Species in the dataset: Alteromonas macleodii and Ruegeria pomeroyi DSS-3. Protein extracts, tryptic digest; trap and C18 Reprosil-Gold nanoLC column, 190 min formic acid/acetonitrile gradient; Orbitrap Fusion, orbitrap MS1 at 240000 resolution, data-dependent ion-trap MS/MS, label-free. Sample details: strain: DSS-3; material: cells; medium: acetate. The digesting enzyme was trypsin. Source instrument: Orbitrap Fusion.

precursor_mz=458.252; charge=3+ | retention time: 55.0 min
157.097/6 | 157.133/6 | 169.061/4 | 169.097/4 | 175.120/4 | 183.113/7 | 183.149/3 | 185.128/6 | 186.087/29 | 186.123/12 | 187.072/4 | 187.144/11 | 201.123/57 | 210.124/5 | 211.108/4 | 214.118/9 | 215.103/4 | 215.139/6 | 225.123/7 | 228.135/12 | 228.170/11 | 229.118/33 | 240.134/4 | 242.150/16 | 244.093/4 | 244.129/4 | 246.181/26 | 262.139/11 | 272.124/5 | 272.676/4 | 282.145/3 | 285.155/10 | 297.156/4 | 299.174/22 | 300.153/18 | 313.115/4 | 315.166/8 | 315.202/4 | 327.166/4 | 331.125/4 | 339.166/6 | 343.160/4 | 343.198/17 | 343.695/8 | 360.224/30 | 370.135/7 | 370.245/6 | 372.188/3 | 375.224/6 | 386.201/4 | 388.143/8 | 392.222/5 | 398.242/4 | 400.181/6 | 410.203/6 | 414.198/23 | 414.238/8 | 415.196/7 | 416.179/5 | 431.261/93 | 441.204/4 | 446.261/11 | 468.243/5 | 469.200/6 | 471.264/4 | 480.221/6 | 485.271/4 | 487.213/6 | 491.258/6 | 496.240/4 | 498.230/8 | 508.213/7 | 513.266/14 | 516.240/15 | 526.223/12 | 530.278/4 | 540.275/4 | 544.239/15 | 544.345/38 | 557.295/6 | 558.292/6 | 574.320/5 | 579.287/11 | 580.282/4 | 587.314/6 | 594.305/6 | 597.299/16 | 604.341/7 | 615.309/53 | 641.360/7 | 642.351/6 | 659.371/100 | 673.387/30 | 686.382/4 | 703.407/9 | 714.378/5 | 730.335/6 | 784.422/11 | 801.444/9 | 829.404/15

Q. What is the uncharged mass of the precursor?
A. The neutral mass is 1371.734 Da, from (m/z − 1.00728) × 3.

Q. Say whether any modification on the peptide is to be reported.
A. No reportable modification.

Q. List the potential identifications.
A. VKADGSGVDLANVK, 0.99

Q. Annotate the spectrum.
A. 228.170 -> b(2), 244.093 -> int. ADG, 244.129 -> int. SGV, 246.181 -> y(2), 272.124 -> int. GVD, 272.676 -> y(5)++, 285.155 -> int. ANV, 299.174 -> int. LAN, 300.153 -> int. DLA, 315.166 -> int. KAD, 331.125 -> int. ADGS, 343.198 -> y(3)-NH3, 360.224 -> y(3), 372.188 -> int. KADG, 398.242 -> int. LANV, 414.198 -> int. DLAN, 414.238 -> b(4), 431.261 -> y(4), 540.275 -> b(6)-H2O, 544.345 -> y(5), 558.292 -> b(6), 587.314 -> a(7), 597.299 -> b(7)-H2O, 615.309 -> b(7), 641.360 -> y(6)-H2O, 642.351 -> y(6)-NH3, 659.371 -> y(6), 686.382 -> a(8), 714.378 -> b(8), 829.404 -> b(9)

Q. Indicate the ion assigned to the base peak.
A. m/z 659.371, ion y(6), the last 6 residues (DLANVK), charge 1+.